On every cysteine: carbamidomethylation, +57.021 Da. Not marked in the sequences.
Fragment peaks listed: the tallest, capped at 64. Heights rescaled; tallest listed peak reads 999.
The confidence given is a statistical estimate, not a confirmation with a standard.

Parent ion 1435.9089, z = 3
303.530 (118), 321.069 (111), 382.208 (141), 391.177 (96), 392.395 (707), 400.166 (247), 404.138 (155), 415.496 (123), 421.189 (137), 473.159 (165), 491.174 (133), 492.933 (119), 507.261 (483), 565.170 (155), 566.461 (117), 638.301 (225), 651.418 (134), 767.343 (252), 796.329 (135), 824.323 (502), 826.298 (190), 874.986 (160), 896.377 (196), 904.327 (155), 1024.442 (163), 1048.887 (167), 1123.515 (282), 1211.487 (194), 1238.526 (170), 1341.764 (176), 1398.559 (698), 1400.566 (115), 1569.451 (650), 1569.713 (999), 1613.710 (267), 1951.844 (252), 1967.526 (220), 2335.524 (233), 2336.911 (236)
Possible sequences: {"WGCCLFPNAVCCSDGIHCCPQNTICDVQEEMCISK": 0.90}
Elemental formula: C174H269N51O59S9 | Theoretical neutral mass: 4304.7103 Da | Mass error: -1.3 ppm | Bonds covered: 11 of 34 | Precursor neutral mass: 4304.705 Da
Identified fragments:
303.530 118 ?
321.069 111 ?
382.208 141 internal PNAV
391.177 96 ?
392.395 707 ?
400.166 247 ?
404.138 155 b3
415.496 123 ?
421.189 137 internal CLF
473.159 165 ?
491.174 133 internal GCCL
492.933 119 ?
507.261 483 y4
565.170 155 ?
566.461 117 ?
638.301 225 y5
651.418 134 ?
767.343 252 y6
796.329 135 a6
824.323 502 b6
826.298 190 ?
874.986 160 ?
896.377 196 y7
904.327 155 ?
1024.442 163 y8
1048.887 167 ?
1123.515 282 y9
1211.487 194 ?
1238.526 170 y10
1341.764 176 ?
1398.559 698 y11
1400.566 115 ?
1569.451 650 ?
1569.713 999 ?
1613.710 267 ?
1951.844 252 y16
1967.526 220 ?
2335.524 233 ?
2336.911 236 ?

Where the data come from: Sample from Schistosoma mansoni. Recorded for this sample: material: esophageal fragment; time: adult, 45 days after mouse infection. Proteins were subjected to digestion with trypsin.